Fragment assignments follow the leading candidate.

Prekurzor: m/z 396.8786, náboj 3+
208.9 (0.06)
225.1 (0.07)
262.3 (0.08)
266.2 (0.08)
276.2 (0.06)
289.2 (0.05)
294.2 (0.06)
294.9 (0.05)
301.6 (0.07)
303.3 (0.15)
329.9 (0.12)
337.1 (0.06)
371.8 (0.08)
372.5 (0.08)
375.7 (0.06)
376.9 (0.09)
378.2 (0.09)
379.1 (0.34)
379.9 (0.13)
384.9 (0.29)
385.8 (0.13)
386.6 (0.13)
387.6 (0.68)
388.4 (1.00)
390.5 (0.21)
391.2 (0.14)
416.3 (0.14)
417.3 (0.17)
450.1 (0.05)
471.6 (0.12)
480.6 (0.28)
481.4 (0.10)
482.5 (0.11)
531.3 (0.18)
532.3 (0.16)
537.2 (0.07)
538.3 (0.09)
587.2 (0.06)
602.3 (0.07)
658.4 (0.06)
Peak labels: 303.3: y2 | 378.2: b7-H2O++ | 387.6: b7++ or y6++ | 391.2: prec-H2O+++ | 416.3: y3
Best hit: EATLDENLKR (prob. 70%); alternatively DELQTALRDK (prob. 15%)
Observed mass: 1187.614 Da

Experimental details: The study covers Bathymodiolus thermophilus and Bathymodiolus azoricus. Recorded for this sample: material: gill tissue. Protease for the digest: trypsin. Fragment masses are of low resolution, good to about 0.5 m/z.